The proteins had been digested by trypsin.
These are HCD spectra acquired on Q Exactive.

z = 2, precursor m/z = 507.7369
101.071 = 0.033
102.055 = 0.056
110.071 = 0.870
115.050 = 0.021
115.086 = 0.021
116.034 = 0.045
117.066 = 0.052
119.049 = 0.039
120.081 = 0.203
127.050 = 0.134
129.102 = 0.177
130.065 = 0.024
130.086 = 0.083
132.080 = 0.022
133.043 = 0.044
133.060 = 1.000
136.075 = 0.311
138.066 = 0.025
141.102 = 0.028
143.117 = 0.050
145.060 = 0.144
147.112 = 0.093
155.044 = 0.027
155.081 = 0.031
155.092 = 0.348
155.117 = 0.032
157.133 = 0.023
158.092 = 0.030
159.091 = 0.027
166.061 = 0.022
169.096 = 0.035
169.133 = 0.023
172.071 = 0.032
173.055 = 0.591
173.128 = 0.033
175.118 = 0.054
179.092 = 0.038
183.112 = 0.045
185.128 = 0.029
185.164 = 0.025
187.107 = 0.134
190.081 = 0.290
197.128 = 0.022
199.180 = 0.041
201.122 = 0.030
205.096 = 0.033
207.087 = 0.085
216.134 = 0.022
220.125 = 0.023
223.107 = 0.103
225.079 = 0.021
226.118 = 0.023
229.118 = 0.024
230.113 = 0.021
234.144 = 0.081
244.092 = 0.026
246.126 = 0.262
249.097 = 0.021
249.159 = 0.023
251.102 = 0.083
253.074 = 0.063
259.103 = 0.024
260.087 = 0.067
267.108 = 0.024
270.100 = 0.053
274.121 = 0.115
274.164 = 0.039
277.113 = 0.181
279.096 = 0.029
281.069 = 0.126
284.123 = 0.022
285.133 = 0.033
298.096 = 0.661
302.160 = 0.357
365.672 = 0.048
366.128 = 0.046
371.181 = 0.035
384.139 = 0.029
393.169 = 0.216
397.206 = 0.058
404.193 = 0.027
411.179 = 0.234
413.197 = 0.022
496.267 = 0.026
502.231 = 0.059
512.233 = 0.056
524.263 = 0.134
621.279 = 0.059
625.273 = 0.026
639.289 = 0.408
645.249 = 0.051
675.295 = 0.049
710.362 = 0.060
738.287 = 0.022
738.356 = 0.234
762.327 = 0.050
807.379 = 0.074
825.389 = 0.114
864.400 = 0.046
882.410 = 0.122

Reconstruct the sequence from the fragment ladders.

Converting the precursor at m/z 507.7369 (2+) to neutral mass gives 1013.459 Da.

y-ion ladder, read starting at the C-terminus, from H2O plus a proton (19.018):
y1 133.060: +114.042 = N
y2 190.081: +57.021 = G
y3 277.113: +87.032 = S
MH+ - last y ion: 737.35 = residues left unassigned

The b series goes from the N-terminus, and its starting value is a proton (1.007):
b2 298.096: +297.089 = a mass that would fit C(+57.02) + H
b3 411.179: +113.083 = L/I
b4 524.263: +113.084 = L/I
b5 639.289: +115.026 = D
b6 738.356: +99.067 = V
b7 825.389: +87.033 = S
b8 882.410: +57.021 = G
Remaining mass between the last b ion and MH+ - H2O: 114.05 = N

These steps get as far as <297.089>LLDVSGN, leaving the gaps open. Read L as L or I.

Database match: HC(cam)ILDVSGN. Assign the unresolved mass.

297.089: HC(cam), 297.090 by calculation
Total: 1013.460 Da calculated, 1013.459 Da from the precursor.

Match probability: 99%
Labelled peaks: y1 (133.06); immonium H (110.07); b2 (298.10); y2-NH3 (173.06); b5 (639.29); y2 (190.08); int C(cam)I-CO (246.13); b6 (738.36); b3 (411.18); b3-H2O (393.17); y3 (277.11); int SG (145.06); b4 (524.26); int SG-H2O (127.05); int VS (187.11); b8 (882.41); int C(cam)I (274.12); b7 (825.39); b7-H2O (807.38); y3-NH3 (260.09); a6 (710.36); b5-H2O (621.28); int C(cam)ILD (502.23); a2 (270.10); int SG-CO (117.07); b8-H2O (864.40); y1-NH3 (116.03); immonium C(cam) (133.04); int VS-H2O (169.10); y2-H2O (172.07); int LD-CO (201.12); b7-H2O 2+ (404.19); a4 (496.27); int LD (229.12); y3-H2O (259.10); b7 2+ (413.20); y1-H2O (115.05)